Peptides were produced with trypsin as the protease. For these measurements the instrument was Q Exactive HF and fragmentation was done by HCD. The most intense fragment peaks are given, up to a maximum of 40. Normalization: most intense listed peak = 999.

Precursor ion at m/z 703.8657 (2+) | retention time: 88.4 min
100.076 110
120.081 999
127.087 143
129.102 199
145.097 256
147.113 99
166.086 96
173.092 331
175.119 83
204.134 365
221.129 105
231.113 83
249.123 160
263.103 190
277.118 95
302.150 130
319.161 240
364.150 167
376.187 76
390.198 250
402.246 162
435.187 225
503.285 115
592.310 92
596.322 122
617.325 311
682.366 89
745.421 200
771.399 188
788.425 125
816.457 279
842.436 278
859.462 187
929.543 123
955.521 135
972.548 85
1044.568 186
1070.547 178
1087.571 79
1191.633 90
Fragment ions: immonium F at 120.081, y1-H2O at 129.102, a2 at 145.097, y1 at 147.113, b2 at 173.092, y2 at 204.134, TF-CO internal at 221.129, TF-H2O internal at 231.113, TF internal at 249.123, FD internal at 263.103, b3-H2O at 302.150, y3 at 319.161, TFD internal at 364.150, FDL internal at 376.187, y4 at 390.198, b4 at 435.187, y5 at 503.285, y6 at 617.325, y7-NH3 at 771.399, y7 at 788.425, y8-NH3 at 842.436, y8 at 859.462, y9-NH3 at 955.521, y9 at 972.548, y10 at 1087.571
Ranking:
1. ATFDLAK(+43.01)NLADGK	90%
PTMs: carbamylation on K7; Theoretical neutral mass: 1405.7201 Da; Error: -2.3 ppm; Matched intensity: 72%; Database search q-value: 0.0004; Precursor neutral mass: 1405.717 Da; Residues the ladder does not order: A1-T2